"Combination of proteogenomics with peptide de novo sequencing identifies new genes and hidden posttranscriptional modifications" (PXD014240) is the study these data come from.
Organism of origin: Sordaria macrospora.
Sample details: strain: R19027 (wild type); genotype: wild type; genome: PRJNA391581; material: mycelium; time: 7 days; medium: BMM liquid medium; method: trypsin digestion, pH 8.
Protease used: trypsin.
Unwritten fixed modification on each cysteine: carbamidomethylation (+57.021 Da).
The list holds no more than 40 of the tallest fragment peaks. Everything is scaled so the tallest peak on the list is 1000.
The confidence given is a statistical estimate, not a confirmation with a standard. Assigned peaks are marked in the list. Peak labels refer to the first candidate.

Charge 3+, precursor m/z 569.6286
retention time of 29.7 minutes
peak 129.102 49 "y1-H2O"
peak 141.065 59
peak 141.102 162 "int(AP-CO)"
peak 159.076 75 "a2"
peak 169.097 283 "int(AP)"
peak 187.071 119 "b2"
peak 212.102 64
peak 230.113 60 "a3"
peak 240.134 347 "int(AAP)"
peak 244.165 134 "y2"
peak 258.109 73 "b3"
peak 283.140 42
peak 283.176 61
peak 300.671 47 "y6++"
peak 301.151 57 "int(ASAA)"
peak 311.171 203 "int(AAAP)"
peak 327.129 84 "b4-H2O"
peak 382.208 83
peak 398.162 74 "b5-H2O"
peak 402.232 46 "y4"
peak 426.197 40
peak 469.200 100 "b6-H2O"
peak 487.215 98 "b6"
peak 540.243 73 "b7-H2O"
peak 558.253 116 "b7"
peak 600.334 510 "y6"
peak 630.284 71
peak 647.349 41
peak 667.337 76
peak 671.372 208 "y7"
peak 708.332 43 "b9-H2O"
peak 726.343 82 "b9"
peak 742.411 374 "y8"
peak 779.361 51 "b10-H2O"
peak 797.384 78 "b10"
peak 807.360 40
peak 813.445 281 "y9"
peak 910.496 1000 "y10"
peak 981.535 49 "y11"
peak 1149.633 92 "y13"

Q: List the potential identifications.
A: ADASAAAPAAPAAAPTSAPK
Reliability: 0.99